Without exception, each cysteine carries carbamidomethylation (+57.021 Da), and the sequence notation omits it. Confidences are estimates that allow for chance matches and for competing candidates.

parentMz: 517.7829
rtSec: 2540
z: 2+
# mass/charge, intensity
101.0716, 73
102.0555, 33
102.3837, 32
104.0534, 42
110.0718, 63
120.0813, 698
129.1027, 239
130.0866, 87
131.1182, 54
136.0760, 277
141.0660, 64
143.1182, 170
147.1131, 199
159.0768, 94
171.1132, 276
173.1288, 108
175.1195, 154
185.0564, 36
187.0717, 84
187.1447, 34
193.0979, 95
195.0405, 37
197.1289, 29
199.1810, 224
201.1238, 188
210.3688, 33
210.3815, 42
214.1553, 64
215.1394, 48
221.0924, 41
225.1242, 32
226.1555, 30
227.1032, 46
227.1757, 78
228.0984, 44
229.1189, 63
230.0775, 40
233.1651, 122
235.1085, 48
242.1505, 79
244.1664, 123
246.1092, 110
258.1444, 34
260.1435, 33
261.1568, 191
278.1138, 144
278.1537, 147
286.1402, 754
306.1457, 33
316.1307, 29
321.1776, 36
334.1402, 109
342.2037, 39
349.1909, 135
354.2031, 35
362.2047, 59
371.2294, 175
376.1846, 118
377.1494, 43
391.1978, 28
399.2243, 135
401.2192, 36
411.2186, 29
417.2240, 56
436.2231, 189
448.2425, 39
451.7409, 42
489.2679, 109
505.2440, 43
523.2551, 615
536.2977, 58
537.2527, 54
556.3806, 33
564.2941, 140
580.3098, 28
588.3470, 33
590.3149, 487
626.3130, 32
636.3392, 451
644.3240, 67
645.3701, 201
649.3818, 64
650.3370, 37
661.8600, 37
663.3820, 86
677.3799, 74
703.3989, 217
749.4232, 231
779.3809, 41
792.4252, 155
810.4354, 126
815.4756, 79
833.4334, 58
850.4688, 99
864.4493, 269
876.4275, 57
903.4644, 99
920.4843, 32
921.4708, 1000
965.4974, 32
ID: IGDLISSAMK, 99%
Modified residues: none | Chemical formula: C44H79N11O15S | Monoisotopic mass: 1033.5478 Da | Error: +3.3 ppm | Share of listed intensity explained: 45% | Residues whose order the peaks leave open: none
Ion assignments: 104.0534 M immonium, 129.1027 y1-H2O, 130.0866 y1-NH3, 143.1182 a2, 147.1131 y1, 171.1132 b2, 228.0984 int. SSA-H2O, 246.1092 int. SSA, 258.1444 a3, 260.1435 y2-H2O, 278.1537 y2, 286.1402 b3, 342.2037 int. DLI, 349.1909 y3, 371.2294 a4, 377.1494 int. SSAM, 399.2243 b4, 436.2231 y4, 505.2440 y5-H2O, 523.2551 y5, 636.3392 y6, 749.4232 y7, 864.4493 y8, 903.4644 y9-H2O, 921.4708 y9

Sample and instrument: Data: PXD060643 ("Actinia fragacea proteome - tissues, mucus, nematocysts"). Taxon: Actinia fragacea. Recorded for this sample: extract: SDT buffer protein extract, trypsin digest. The enzyme used for digestion was trypsin. Acquisition: HCD on Q Exactive HF.